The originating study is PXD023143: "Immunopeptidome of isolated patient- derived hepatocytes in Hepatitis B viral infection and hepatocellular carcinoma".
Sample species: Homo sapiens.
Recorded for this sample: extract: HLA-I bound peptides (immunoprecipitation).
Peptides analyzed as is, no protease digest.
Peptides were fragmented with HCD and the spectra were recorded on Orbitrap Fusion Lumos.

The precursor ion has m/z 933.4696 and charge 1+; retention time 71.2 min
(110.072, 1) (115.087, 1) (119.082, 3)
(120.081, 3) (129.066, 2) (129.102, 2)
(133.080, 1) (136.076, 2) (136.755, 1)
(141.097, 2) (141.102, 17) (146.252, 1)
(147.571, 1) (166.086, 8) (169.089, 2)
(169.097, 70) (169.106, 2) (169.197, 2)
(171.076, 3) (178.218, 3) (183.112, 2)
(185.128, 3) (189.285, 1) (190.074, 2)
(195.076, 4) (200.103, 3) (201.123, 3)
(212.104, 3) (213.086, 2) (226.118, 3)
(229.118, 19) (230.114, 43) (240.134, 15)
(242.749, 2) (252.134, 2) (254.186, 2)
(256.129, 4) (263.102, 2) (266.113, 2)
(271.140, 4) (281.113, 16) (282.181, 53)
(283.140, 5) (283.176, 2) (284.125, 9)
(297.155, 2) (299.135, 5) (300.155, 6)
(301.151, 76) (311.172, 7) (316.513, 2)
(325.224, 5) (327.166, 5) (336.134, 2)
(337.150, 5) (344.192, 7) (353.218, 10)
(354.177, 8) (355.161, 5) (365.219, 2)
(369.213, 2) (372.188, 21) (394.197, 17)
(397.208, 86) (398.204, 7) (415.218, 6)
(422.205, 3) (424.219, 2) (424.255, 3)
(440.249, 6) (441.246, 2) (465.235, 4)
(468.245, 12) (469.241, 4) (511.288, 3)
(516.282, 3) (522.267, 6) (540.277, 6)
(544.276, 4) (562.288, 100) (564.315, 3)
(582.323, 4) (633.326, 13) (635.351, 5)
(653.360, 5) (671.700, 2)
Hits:
1. TQAAPALDF	very high
PTMs: none; Chemical formula: C42H64N10O14; Calculated monoisotopic mass: 932.4603 Da; Error: +2.1 ppm; Share of listed intensity explained: 81%; Bond coverage: 7 of 8; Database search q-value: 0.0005; Species: Homo sapiens; Observed mass: 932.462 Da
Peak identities: 166.086 = y(1) +F, 281.113 = y(2) +D, 394.197 = y(3) +L, 465.235 = y(4) +A, 562.288 = y(5) +P, 633.326 = y(6) +A, 230.114 = b(2) +TQ, 301.151 = b(3) +A, 372.188 = b(4) +A, 469.241 = b(5) +P, 540.277 = b(6) +A, 653.360 = b(7) +L, 263.102 = y(2)-H2O, 544.276 = y(5)-H2O, 354.177 = b(4)-H2O, 355.161 = b(4)-NH3, 522.267 = b(6)-H2O, 635.351 = b(7)-H2O, 344.192 = a(4), 441.246 = a(5), 141.102 = int AP-CO, 169.097 = int AP, 185.128 = int AL, 200.103 = int QA, 201.123 = int LD-CO, 229.118 = int LD, 240.134 = int AAP, 271.140 = int QAA, 282.181 = int PAL, 300.155 = int ALD, 311.172 = int AAPA, 353.218 = int APAL, 397.208 = int PALD, 120.081 = immonium F